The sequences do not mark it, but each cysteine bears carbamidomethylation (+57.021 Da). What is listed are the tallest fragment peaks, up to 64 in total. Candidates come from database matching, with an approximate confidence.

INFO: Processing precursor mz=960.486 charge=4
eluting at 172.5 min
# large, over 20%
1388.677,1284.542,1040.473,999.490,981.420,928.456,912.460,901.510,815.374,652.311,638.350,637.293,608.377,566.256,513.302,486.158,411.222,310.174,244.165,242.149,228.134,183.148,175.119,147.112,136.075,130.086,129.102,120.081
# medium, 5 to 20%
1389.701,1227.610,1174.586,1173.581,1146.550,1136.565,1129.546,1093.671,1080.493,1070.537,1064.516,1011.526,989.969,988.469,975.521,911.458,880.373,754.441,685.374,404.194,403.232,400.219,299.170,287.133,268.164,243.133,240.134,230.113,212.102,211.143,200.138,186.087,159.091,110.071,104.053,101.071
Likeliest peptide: AGQEMSLAALKQHDPYITSIADLTGQVALYTFCPK with an M+1 precursor
Conf.: 60%
Precursor neutral mass: 3837.915 Da (M+1 peak)
Interpreted peaks: y1+ +K 147.112, y2+ +P 244.165, y3+ +C 404.194, y5+ +TF 652.311, y6+ +Y 815.374, y7+ +L 928.456, y8+ +A 999.490, b23++ 1227.610, y1-H2O+ 129.102, y1-NH3+ 130.086, a2+ 101.071, TGQ internal 287.133, QVA internal 299.170, LTGQ internal 400.219, immonium M 104.053, immonium H 110.071, immonium F 120.081, immonium Y 136.075

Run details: Organism of origin: Homo sapiens. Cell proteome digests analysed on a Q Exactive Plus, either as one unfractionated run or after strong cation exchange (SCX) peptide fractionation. Sample conditions: method: strong cation exchange fractionation; extract: strong cation exchange peptide fraction; fraction: SCX fraction X. enzyme=trypsin. The data were collected using HCD fragmentation.